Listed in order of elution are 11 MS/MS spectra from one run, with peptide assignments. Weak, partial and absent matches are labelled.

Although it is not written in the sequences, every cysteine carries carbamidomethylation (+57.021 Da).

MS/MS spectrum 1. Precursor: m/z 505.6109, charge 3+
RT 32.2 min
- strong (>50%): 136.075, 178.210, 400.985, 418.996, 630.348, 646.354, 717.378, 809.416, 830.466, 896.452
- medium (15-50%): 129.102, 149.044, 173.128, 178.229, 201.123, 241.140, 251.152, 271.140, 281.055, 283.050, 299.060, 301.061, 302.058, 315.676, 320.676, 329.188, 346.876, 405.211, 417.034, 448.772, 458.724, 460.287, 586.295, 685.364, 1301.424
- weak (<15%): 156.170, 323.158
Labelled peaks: 630.35 -> y5, 315.68 -> y5^2, 717.38 -> y6 +S, 830.47 -> y7 +L, 586.30 -> b4, 685.36 -> b5 +V, 129.10 -> y1-H2O
Putative IDs:
1. TK[GG]QNVLSPEKEK (0.90)
Share of listed intensity explained: 26%
Cleavages seen: 4 of 11
Measured neutral mass: 1513.811 Da

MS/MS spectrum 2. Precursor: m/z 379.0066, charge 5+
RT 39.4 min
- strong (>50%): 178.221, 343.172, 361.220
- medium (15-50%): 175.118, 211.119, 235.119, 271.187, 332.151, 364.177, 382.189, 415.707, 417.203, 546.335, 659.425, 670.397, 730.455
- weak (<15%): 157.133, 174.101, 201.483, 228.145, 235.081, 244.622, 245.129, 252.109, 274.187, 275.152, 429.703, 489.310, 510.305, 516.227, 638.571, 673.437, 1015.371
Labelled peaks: 175.12 -> y1 +R, 274.19 -> y2 +V, 361.22 -> y3 +S, 228.15 -> b2 +AR, 343.17 -> b3 +D, 429.70 -> b8^2, 211.12 -> b2-NH3
Putative IDs:
1. ARDPHSGHFVALK[GG]SVR (0.90)
Share of listed intensity explained: 34%
Cleavages seen: 6 of 15
Measured neutral mass: 1889.997 Da

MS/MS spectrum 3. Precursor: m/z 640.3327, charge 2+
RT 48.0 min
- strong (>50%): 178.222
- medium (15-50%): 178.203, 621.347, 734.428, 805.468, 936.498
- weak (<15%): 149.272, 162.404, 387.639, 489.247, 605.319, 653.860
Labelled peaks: 621.35 -> y4, 734.43 -> y5 +L, 805.47 -> y6 +A, 936.50 -> y7 +M
Putative IDs:
1. AASNMALGK[GG]FR (0.90)
Share of listed intensity explained: 44%
Cleavages seen: 4 of 10
Measured neutral mass: 1278.651 Da

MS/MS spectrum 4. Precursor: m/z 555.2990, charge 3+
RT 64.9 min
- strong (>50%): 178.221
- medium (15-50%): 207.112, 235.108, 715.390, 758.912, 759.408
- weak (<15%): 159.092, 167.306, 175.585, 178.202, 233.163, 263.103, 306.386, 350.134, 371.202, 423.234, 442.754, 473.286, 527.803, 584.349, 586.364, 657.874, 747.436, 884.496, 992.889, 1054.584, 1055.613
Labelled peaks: 747.44 -> y6, 884.50 -> y7 +H, 442.75 -> y7^2, 1054.58 -> y9 +GL, 527.80 -> y9^2, 584.35 -> y10^2 +L, 657.87 -> y11^2 +F, 715.39 -> y12^2 +D, 758.91 -> y13^2 +S, 235.11 -> b2 +FS, 350.13 -> b3 +D, 207.11 -> a2, 263.10 -> internal DF, 759.41 -> y13^2 M+1
Putative IDs:
1. FSDFLGLHSK[GG]LASK (0.90)
2. FSDFLGLHSKLASK[GG] (0.10)
Share of listed intensity explained: 52%
Cleavages seen: 7 of 13
Measured neutral mass: 1662.875 Da

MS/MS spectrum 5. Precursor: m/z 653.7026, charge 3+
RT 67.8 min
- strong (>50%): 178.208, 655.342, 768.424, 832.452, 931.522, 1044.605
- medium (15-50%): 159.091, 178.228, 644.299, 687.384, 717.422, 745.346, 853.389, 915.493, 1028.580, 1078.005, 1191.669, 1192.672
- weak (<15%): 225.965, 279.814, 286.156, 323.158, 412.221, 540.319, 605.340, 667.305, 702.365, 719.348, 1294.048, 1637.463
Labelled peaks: 717.42 -> y5, 832.45 -> y6 +D, 931.52 -> y7 +V, 1044.61 -> y8 +L, 1191.67 -> y9 +F, 655.34 -> b6, 768.42 -> b7 +I, 915.49 -> b8 +F, 1028.58 -> b9 +L, 412.22 -> internal PSNI, 1192.67 -> y9 M+1
Putative IDs:
1. DLKPSNIFLVDTK[GG]QVK (0.85)
Share of listed intensity explained: 61%
Cleavages seen: 6 of 15
Measured neutral mass: 1958.086 Da

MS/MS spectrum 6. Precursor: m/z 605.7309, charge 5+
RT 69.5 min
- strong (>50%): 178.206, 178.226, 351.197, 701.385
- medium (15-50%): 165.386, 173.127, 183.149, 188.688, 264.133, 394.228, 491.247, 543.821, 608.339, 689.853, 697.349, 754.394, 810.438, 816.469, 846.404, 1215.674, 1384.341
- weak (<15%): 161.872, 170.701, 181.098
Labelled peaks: 491.25 -> y4, 701.39 -> y6 +PI, 351.20 -> y6^2, 394.23 -> b7^2, 543.82 -> b10^2 +SIV, 1215.67 -> b11 +E, 608.34 -> b11^2, 697.35 -> internal PK[GG]DEI, 810.44 -> internal PK[GG]DEIL
Putative IDs:
1. KPLPDHVSIVEPK[GG]DEILPTTPISEQK (0.60)
Measured neutral mass: 3023.618 Da

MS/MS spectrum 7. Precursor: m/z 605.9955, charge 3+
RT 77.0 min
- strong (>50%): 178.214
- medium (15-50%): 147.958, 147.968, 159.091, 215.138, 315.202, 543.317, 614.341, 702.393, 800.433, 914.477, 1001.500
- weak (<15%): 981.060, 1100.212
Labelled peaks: 315.20 -> y3 +PAK, 543.32 -> y5 +LD, 614.34 -> y6 +A, 800.43 -> y7 +W, 914.48 -> y8 +N, 1001.50 -> y9 +S, 702.39 -> b6, 159.09 -> immonium W
Putative IDs:
1. K[GG]VGFVGISNWALDPAK (0.90)
Share of listed intensity explained: 55%
Cleavages seen: 7 of 15
Measured neutral mass: 1814.965 Da

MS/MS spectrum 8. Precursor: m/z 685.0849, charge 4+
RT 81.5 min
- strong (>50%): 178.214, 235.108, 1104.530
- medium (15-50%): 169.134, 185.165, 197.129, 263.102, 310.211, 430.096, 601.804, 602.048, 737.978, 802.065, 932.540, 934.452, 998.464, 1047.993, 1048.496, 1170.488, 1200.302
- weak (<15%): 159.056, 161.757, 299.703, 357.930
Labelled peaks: 1170.49 -> y10, 998.46 -> y16^2, 1047.99 -> y17^2 +V, 1104.53 -> y18^2 +I, 802.07 -> y20^3 +PV, 601.80 -> y20^4, 263.10 -> b2 +DF, 235.11 -> a2, 310.21 -> internal PVI, 1048.50 -> y17^2 M+1
Putative IDs:
1. DFAPVIVEAFK[GG]HVSSETDESCKK (0.75)
2. DFAPVIVEAFKHVSSETDESCK[GG]K (0.10)
Measured neutral mass: 2736.310 Da

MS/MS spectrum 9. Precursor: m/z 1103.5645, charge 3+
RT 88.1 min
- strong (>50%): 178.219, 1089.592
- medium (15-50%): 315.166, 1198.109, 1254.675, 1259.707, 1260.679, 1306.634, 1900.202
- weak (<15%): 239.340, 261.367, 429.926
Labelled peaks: 1089.59 -> y9, 1259.71 -> y11 +GI, 1198.11 -> y21^2, 315.17 -> b3 +NTV
Putative IDs:
1. NTVLATWQPYTTSK[GG]DGTAGIPNLQLYDVK (0.60)
Measured neutral mass: 3307.672 Da

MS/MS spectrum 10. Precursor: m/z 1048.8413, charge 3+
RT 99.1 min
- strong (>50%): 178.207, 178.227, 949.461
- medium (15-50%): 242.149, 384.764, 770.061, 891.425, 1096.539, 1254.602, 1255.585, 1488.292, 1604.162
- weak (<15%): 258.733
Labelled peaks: 949.46 -> y8, 1096.54 -> y9 +F, 1254.60 -> y11 +SA, 891.43 -> y15^2, 242.15 -> b2 +LQ
Putative IDs:
1. LQQELMTLMMSGDK[GG]GISAFPESDNLFK (0.60)
Measured neutral mass: 3143.502 Da

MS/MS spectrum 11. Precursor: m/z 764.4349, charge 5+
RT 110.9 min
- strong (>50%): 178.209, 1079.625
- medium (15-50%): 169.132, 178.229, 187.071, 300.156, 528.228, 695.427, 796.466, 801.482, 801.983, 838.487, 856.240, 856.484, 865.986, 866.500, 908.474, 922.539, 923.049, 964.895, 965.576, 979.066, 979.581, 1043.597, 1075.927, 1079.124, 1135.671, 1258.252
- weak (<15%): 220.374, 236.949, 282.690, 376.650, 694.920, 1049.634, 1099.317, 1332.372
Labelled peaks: 796.47 -> y7, 694.92 -> y12^2, 801.48 -> y14^2 +NV, 865.99 -> y15^2 +E, 922.54 -> y16^2 +L, 979.07 -> y17^2 +L, 1043.60 -> y18^2 +E, 1079.12 -> y19^2 +A, 1135.67 -> y20^2 +I, 964.90 -> y25^3, 187.07 -> b2 +EG, 300.16 -> b3 +L, 528.23 -> internal PVSED, 695.43 -> y12^2 M+1, 801.98 -> y14^2 M+1, 1079.63 -> y19^2 M+1
Putative IDs:
1. EGLVPVSEDPVAIK[GG]IAELLENVTLIHKPVSLQPR (0.90)
Share of listed intensity explained: 48%
Cleavages seen: 12 of 33
Measured neutral mass: 3817.138 Da

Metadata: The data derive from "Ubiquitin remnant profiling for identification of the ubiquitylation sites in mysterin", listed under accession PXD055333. Species of origin: Homo sapiens. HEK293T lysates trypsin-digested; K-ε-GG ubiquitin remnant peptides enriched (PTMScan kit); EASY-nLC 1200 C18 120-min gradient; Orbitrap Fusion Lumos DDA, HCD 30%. Conditions of this sample: strain: HEK293T; material: cells; genotype: mysterin RING finger and RZ finger mutant (H4014N/H4509A) overexpression; extract: K-ε-GG ubiquitin remnant peptide enrichment. Peptides were generated by digestion with trypsin. Instrument used: Orbitrap Fusion Lumos. Fragmentation used: HCD.